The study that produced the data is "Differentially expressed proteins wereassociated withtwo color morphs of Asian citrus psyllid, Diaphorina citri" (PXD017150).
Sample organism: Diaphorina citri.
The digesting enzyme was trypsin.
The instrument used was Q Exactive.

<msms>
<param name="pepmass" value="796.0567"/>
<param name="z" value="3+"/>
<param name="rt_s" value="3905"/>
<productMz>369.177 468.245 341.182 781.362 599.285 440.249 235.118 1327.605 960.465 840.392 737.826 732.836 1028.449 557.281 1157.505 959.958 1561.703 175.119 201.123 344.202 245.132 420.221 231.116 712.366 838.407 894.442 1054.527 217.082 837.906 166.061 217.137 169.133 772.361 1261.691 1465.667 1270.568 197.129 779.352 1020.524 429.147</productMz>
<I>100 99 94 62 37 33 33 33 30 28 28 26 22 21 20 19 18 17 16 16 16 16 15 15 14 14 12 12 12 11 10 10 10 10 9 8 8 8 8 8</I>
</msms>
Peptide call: [Gln->pyro-Glu]-QSGLVMLLPHGLEGMGPEHSSAR [firm]
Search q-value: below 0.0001
From protein: 2-oxoglutarate dehydrogenase complex component E1 (LOC103513217, A0A3Q0J1F0)
Location: 781-803
Taxon: Diaphorina citri
Measured neutral mass: 2385.148 Da
Annotation: 175.119: y1, 420.221: y4, 557.281: y5, 840.392: y8, 1028.449: y10, 1157.505: y11, 1270.568: y12, 1327.605: y13, 732.836: y14++, 1561.703: y15, 781.362: y15++, 837.906: y16++, 894.442: y17++, 959.958: y18++, 369.177: b4, 468.245: b5, 599.285: b6, 712.366: b7, 772.361: y15-H2O++, 341.182: a4, 440.249: a5, 217.137: internal-ML-CO, 231.116: internal-VM, 235.118: internal-PH, 245.132: internal-ML, 344.202: internal-LVM, 838.407: y16++ 13C, 960.465: y18++ 13C